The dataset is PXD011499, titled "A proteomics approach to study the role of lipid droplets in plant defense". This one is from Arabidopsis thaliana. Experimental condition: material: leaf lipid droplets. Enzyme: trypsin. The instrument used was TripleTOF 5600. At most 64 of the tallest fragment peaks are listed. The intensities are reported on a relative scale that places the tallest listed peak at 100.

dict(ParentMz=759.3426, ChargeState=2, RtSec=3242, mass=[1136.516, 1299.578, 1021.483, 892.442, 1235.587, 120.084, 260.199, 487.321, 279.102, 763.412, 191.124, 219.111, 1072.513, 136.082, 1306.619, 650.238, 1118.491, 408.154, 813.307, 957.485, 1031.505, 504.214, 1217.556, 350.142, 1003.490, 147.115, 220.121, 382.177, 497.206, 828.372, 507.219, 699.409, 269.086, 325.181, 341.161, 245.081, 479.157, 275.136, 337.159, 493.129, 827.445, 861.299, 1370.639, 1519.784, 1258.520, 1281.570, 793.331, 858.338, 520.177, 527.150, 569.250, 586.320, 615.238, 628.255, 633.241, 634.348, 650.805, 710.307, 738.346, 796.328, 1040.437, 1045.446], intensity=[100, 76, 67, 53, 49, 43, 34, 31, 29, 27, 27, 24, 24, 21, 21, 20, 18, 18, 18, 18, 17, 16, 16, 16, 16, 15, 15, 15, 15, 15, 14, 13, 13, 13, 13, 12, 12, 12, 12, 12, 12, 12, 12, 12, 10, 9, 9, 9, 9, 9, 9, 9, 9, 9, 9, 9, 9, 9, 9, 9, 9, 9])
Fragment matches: 1136.516 = y9 | 1299.578 = y10 | 1021.483 = y8 | 892.442 = y7 | 1235.587 = y10-CH4SO | 260.199 = y2 | 487.321 = y4 | 763.412 = y6 | 219.111 = b2 | 1072.513 = y9-CH4SO | 1306.619 = y11-CH4SO | 1118.491 = y9-H2O | 957.485 = y8-CH4SO | 504.214 = int EM(+15.99)NI | 1003.490 = y8-H2O | 147.115 = y1 | 382.177 = b3 | 497.206 = b4 | 699.409 = y6-CH4SO | 1370.639 = y11 | 1281.570 = y10-H2O | 634.348 = y5
Putative peptide: FAYDEEEM(+15.99)NILK, 99%
Precursor mass error: -3.2 ppm; Backbone bonds with an ion: 10 of 11; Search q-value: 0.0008; Stretches of unproven order: N9-I10